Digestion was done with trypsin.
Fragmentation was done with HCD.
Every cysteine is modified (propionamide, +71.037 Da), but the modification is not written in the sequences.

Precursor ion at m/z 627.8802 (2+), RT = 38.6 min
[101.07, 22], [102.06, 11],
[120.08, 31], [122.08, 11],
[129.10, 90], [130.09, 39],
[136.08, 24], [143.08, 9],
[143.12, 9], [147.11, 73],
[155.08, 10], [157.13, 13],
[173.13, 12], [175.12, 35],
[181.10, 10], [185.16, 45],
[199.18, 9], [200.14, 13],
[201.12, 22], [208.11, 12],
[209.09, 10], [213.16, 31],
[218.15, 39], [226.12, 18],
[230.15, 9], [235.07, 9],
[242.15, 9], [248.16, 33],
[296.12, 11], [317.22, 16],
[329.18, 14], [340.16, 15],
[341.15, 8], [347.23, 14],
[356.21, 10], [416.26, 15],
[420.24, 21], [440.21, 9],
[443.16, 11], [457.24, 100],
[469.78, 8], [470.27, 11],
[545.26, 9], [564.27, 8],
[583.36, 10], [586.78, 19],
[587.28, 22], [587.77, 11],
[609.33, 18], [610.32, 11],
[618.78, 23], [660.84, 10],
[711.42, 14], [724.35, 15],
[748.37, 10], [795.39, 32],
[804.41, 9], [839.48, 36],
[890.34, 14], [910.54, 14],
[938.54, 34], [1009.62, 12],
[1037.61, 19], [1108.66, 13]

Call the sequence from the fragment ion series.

The precursor at m/z 627.8802, charge 2+, has a neutral mass of 1253.746 Da.

y-ion ladder, read starting at the C-terminus, from H2O plus a proton (19.018):
y1 147.11: +128.09 = K
y2 218.15: +71.04 = A
y3 317.22: +99.07 = V
Going from the last y ion to the whole peptide (MH+): 937.53 = a gap, not read here

Series: b; read from: N-terminus; start: a proton (1.007):
b(n) 470.27: +469.26 = a gap, not read here
b(n) 583.36: +113.09 = L/I
b(n) 711.42: +128.06 = Q
b(n) 839.48: +128.06 = Q
b(n) 938.54: +99.06 = V
b(n) 1037.61: +99.07 = V
Remaining mass between the last b ion and MH+ - H2O: 199.13 = a gap that could be A + K

Result: <469.26>LQQVVAK, incomplete where a mass is shown. Each L may be isoleucine.

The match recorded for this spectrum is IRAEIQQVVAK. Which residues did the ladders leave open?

469.26 Da is IRAE, whose residues add up to 469.265.
Calculated mass 1253.746 Da; observed 1253.746 Da.

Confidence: very strong, 99%
Fragment assignments:
immonium Q: 101.07
immonium E: 102.06
y1-H2O: 129.10
y1-NH3: 130.09
y1: 147.11
y2-H2O: 200.14
y2-NH3: 201.12
y2: 218.15
y3: 317.22
b6²⁺: 356.21
b7²⁺: 420.24
b8²⁺: 469.78
b4: 470.27
b5: 583.36
b6: 711.42
b7: 839.48
b8: 938.54
a9: 1009.62
b9: 1037.61